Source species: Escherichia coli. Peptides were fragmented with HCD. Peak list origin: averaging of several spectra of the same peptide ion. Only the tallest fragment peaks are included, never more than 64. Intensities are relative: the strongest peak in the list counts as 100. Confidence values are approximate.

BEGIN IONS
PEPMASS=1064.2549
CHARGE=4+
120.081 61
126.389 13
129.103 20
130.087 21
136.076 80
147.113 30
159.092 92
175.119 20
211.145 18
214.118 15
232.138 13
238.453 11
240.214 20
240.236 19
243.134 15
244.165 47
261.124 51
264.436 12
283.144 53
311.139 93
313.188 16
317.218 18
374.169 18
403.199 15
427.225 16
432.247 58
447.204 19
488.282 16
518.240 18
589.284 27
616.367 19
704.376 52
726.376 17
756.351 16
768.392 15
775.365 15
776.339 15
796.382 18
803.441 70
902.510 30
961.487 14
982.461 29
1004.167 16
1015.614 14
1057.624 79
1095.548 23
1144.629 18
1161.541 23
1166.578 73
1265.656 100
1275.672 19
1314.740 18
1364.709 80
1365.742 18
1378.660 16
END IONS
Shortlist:
* YFVPITDLWGGQLSYIGFTNFDWGSDLGDDSGNAIN[Deamidated]GIK [about even]
Annotation:
y1 147.113
y3 317.218
y4 432.247
y6 616.367
y12 1161.541
b2 311.139
y1-18 129.103
y1-17 130.087
a2 283.144
internal PITD 427.225
internal PITDLW 726.376
Imm-F 120.081
Imm-Y 136.076
Imm-W 159.092